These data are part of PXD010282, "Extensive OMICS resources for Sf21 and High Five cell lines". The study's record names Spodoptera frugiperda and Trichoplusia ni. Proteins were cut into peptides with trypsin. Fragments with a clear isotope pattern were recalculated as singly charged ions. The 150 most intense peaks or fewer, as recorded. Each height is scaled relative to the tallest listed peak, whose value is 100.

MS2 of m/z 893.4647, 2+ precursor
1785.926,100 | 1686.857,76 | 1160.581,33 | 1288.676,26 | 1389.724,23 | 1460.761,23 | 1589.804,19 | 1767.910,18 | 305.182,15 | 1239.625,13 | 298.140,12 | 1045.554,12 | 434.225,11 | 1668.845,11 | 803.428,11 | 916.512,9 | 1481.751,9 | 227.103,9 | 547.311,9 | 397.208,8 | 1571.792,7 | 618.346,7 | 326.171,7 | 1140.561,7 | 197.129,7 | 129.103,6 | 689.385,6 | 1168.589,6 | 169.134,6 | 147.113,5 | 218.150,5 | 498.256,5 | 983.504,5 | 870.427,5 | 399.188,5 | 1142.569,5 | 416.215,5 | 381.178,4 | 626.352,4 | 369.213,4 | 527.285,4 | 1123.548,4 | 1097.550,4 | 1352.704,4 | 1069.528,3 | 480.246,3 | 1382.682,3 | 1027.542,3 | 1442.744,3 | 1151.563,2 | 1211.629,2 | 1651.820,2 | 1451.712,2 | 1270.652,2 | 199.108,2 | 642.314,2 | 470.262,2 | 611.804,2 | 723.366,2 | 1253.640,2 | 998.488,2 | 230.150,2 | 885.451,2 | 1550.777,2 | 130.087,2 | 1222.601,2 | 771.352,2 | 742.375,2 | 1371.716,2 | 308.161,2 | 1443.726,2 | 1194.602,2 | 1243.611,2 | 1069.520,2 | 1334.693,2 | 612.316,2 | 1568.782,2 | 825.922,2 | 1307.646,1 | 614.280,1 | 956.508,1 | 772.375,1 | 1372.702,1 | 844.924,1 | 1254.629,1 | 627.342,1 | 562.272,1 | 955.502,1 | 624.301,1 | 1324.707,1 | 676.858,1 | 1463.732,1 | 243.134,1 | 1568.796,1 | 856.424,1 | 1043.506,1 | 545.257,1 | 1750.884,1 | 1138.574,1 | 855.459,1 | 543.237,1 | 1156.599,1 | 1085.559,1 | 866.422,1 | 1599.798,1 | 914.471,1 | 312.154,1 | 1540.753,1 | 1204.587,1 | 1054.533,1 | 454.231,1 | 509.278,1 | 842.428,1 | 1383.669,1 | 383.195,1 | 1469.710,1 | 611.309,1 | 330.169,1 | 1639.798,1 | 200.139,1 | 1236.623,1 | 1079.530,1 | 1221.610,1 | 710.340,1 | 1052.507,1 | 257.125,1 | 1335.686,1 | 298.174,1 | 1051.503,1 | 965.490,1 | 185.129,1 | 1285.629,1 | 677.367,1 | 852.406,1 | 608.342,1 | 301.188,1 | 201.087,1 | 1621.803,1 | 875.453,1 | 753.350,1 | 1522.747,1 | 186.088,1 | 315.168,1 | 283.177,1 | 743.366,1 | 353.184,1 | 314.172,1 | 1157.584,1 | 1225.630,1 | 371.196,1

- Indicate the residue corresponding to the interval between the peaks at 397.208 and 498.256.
  The observed gap, 101.048, agrees with the residue mass of threonine (T), 101.048.

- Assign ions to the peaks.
  147.11 (y1); 218.15 (y2); 305.18 (y3); 434.23 (y4); 547.31 (y5); 618.35 (y6); 689.39 (y7); 803.43 (y8); 916.51 (y9); 1045.55 (y10); 1160.58 (y11); 1288.68 (y12); 1389.72 (y13); 1460.76 (y14); 1589.80 (y15); 1686.86 (y16); 197.13 (b2); 326.17 (b3); 397.21 (b4); 498.26 (b5); 626.35 (b6); 870.43 (b8); 983.50 (b9); 1097.55 (b10); 1168.59 (b11); 1239.63 (b12); 1352.70 (b13); 676.86 (b13^2); 1481.75 (b14); 1568.78 (b15); 129.10 (y1-H2O); 130.09 (y1-NH3); 200.14 (y2-H2O); 416.22 (y4-H2O); 1027.54 (y10-H2O); 1142.57 (y11-H2O); 1371.72 (y13-H2O); 1372.70 (y13-NH3); 1442.74 (y14-H2O); 1443.73 (y14-NH3); 1571.79 (y15-H2O); 1668.85 (y16-H2O); 308.16 (b3-H2O); 480.25 (b5-H2O); 608.34 (b6-H2O); 723.37 (b7-H2O); 852.41 (b8-H2O); 965.49 (b9-H2O); 1079.53 (b10-H2O); 1151.56 (b11-NH3); 1221.61 (b12-H2O); 1222.60 (b12-NH3); 611.31 (b12-H2O^2); 611.80 (b12-NH3^2); 1334.69 (b13-H2O); 1463.73 (b14-H2O); 1550.78 (b15-H2O); 1621.80 (b16-H2O); 169.13 (a2); 298.17 (a3); 369.21 (a4); 470.26 (a5); 842.43 (a8); 1211.63 (a12); 1324.71 (a13); 1785.93 (p); 185.13 (int. AL); 186.09 (int. NA); 199.11 (int. PE-CO); 201.09 (int. EA); 227.10 (int. PE); 230.15 (int. TK); 243.13 (int. EL); 257.13 (int. NAA); 283.18 (int. ATK-H2O); 298.14 (int. PEA); 301.19 (int. ATK); 312.15 (int. LES-H2O); 314.17 (int. ALE); 330.17 (int. LES); 399.19 (int. PEAT); 527.29 (int. PEATK); 642.31 (int. PEATKD); 1335.69 (b13-H2O isotope)

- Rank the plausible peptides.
  VPEATKDELNAALESAK
Confidence: high

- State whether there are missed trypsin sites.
  1 in total, after K6.

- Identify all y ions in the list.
  y1, y2, y3, y4, y5, y6, y7, y8, y9, y10, y11, y12, y13, y14, y15 and y16.

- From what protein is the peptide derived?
  Probable methylmalonate-semialdehyde/malonate-semialdehyde dehydrogenase [acylating], mitochondrial (LOC118267546, A0A9R0DNF1, Spodoptera frugiperda), residues 36 to 52; number of other genes with the same peptide: 2.